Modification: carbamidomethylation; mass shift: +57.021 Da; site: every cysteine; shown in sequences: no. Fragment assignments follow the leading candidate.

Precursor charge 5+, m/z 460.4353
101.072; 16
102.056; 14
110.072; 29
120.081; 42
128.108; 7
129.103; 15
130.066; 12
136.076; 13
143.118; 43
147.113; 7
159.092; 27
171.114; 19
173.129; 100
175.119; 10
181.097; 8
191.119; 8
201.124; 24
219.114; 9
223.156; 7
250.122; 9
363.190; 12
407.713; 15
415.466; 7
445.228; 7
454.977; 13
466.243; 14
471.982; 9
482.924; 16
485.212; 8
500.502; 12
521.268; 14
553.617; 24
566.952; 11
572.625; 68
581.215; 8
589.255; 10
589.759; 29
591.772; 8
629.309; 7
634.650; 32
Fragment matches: 175.119: y1 +R | 407.713: y6(2+) | 445.228: y10(3+) | 482.924: y11(3+) +L | 521.268: y12(3+) +D | 553.617: y13(3+) +P | 572.625: y14(3+) +G | 634.650: y15(3+) +W | 171.114: b2 +AV | 143.118: a2 | 101.072: immonium Q | 102.056: immonium E | 110.072: immonium H | 159.092: immonium W
Sequences that fit: {"AVEPWGPDLHRPEEREPQR": "99%"}
Molecular formula: C100H152N32O31; Monoisotopic mass: 2297.1301 Da; Mass error: +4.3 ppm; Share of listed intensity explained: 45%; Protein: Zinc finger protein 48 (ZNF48, Q96MX3); Species: Homo sapiens; Residues whose order the peaks leave open: A1-V2, E3-P4, H10-E13, E14-Q18

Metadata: The sample derives from Homo sapiens. Conditions of this sample: material: cultured cells; method: SILAC triplex (light, medium, heavy), Q Exactive HCD DDA; mixed cell types: embryonic stem cells, embryonic stem cell-derived MSC, bone marrow-derived MSC; extract: nuclear protein fraction; fraction: 3. The protease here was trypsin. Tandem mass spectra were obtained by HCD.